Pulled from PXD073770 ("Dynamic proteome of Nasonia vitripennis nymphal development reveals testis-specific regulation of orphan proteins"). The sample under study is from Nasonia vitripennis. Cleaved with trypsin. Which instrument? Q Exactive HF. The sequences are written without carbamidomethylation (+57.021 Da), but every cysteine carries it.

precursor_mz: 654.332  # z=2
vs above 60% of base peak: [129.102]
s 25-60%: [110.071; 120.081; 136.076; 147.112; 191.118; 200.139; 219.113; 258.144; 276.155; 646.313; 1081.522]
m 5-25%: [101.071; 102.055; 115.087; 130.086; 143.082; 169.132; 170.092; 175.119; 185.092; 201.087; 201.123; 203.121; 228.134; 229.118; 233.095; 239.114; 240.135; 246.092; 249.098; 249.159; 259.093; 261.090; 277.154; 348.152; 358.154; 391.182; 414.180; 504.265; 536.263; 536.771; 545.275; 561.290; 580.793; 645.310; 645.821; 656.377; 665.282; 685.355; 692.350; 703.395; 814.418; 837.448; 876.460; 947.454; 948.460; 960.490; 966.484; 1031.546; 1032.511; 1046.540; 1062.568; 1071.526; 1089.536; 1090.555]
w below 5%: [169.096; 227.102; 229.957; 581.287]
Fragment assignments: 147.112 is y(1), 276.155 is y(2), 391.182 is y(3), 504.265 is y(4), 703.395 is y(6), 960.490 is y(8), 1089.536 is y(9), 545.275 is y(9) 2+, 580.793 is y(10) 2+, 219.113 is b(2), 348.152 is b(3), 129.102 is y(1)-H2O, 130.086 is y(1)-NH3, 258.144 is y(2)-H2O, 1071.526 is y(9)-H2O, 536.263 is y(9)-H2O 2+, 191.118 is a(2), 645.821 is prec-NH3 2+, 200.139 is internal AK, 201.087 is internal AE, 201.123 is internal LD-CO, 229.118 is internal LD, 259.093 is internal EE, 101.071 is immonium Q, 102.055 is immonium E, 120.081 is immonium F
Peptide: FAEEQAKLDEK
Confidence: probable
Other contenders: none found
Source protein: RNA helicase (A0A7M7QBS9); Taxon: Nasonia vitripennis; Observed mass: 1306.649 Da; Stretches of unproven order: E4-Q5, A6-K7